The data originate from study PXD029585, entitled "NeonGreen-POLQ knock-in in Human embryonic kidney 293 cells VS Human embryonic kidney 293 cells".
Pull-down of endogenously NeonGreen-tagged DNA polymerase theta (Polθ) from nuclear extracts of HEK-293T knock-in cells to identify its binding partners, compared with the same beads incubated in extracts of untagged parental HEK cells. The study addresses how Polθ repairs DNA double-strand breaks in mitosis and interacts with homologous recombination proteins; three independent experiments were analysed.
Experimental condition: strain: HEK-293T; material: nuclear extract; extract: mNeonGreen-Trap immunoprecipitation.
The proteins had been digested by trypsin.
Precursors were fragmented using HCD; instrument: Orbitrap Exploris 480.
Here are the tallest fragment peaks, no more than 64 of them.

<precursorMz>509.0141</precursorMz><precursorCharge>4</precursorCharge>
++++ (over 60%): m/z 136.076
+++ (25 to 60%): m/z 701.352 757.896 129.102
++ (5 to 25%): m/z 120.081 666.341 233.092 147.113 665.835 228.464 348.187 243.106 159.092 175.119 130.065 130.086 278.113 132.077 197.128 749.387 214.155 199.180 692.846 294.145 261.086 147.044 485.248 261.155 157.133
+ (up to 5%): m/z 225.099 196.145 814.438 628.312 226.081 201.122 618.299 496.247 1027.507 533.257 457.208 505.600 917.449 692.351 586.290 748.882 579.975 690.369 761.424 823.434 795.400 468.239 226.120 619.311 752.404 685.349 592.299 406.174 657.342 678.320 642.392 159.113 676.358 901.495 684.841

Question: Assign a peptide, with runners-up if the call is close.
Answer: YNQILAFRPTGWTHSNK
Certainty: confident
Could also be: none

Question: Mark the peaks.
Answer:
* 120.08 = imm(F)
* 129.10 = y1-H2O
* 130.09 = y1-NH3
* 136.08 = imm(Y)
* 147.11 = y1
* 159.09 = imm(W)
* 225.10 = internal HS
* 243.11 = internal NQ
* 261.09 = b2-NH3
* 261.16 = y2
* 278.11 = b2
* 348.19 = y3
* 406.17 = b3
* 457.21 = y8-NH3^2
* 485.25 = y4
* 505.60 = y13^3
* 586.29 = y5
* 592.30 = y10^2
* 665.84 = y11^2
* 666.34 = y11^2 M+1
* 692.35 = y12-H2O^2
* 692.85 = y12-NH3^2
* 701.35 = y12^2
* 749.39 = y13-NH3^2
* 757.90 = y13^2
* 814.44 = y14^2

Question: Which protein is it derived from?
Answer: DNA cross-link repair 1A protein (DCLRE1A, Q6PJP8), residues 953 to 969.